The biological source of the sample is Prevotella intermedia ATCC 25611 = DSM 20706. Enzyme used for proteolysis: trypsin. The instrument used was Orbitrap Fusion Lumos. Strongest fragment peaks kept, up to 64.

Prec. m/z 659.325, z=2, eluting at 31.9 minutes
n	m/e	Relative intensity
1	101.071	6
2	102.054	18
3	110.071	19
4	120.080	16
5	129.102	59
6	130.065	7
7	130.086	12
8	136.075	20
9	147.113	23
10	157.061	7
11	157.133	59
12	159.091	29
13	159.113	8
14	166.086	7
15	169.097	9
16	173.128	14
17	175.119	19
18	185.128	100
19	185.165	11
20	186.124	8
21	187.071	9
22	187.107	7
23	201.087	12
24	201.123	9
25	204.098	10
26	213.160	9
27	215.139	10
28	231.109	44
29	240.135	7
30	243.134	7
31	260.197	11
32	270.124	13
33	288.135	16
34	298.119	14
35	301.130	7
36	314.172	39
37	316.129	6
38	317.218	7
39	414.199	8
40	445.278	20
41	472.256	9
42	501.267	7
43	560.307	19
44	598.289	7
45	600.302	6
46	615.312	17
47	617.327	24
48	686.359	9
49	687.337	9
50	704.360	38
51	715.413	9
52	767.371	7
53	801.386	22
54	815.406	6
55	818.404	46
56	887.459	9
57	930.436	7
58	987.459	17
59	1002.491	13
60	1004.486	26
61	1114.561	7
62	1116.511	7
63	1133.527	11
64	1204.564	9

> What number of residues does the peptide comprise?
12 residues in total.

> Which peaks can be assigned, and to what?
204.098 (y(2)), 560.307 (y(5)), 617.327 (y(6)), 704.360 (y(7)), 818.404 (y(8)), 1004.486 (y(9)), 1133.527 (y(10)), 1204.564 (y(11)), 185.128 (b(2)), 314.172 (b(3)), 1114.561 (b(10)), 187.071 (y(2)-NH3), 414.199 (y(4)-H2O), 600.302 (y(6)-NH3), 686.359 (y(7)-H2O), 687.337 (y(7)-NH3), 801.386 (y(8)-NH3), 987.459 (y(9)-NH3), 1116.511 (y(10)-NH3), 157.133 (a(2)), 186.124 (internal GK), 201.087 (internal AE), 288.135 (internal EW-CO), 298.119 (internal EW-H2O), 301.130 (internal WN), 316.129 (internal EW), 102.054 (immonium E), 159.091 (immonium W)

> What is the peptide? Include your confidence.
LAEWNSGKLDNA
ID confidence: secure, 99%

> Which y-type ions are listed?
y2, y5, y6, y7, y8, y9, y10 and y11.

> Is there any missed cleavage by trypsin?
Count: 1. Location: after K8.

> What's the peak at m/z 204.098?
m/z 204.098 is assigned as y(2), that is, the last 2 residues (NA), charge 1+.